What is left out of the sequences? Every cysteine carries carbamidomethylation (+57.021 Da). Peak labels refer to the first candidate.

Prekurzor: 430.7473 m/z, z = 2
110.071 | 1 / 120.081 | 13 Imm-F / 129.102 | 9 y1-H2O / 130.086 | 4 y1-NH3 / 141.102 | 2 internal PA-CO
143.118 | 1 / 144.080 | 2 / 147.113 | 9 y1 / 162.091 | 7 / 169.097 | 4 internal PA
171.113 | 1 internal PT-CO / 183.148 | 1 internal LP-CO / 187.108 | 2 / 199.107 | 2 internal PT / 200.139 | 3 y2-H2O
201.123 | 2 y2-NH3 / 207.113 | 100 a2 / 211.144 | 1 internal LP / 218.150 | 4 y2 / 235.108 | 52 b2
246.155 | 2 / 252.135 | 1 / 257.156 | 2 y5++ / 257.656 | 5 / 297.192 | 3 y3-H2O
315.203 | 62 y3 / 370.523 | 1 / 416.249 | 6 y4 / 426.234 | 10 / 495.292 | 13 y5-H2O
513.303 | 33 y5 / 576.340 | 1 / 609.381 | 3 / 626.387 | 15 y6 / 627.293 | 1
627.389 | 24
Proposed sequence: SFLPTPAK (0.99)
Modifications: none
Molecular formula: C41H65N9O11
Monoisotopic mass: 859.4804 Da
Cleavages seen: 6 of 7
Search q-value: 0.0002
From protein: Dynein, axonemal, heavy chain 3, isoform D (Dnah3, Q9VZ77)
Position in protein: 2477-2484
Neutral mass: 859.480 Da
Residues whose order the peaks leave open: S1-F2

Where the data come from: The sample was prepared from Drosophila melanogaster. The sample: strain: w1118; material: sperm from seminal vesicles; time: 7 days old; medium: cornmeal medium. The digestion used trypsin. Which instrument? Q Exactive.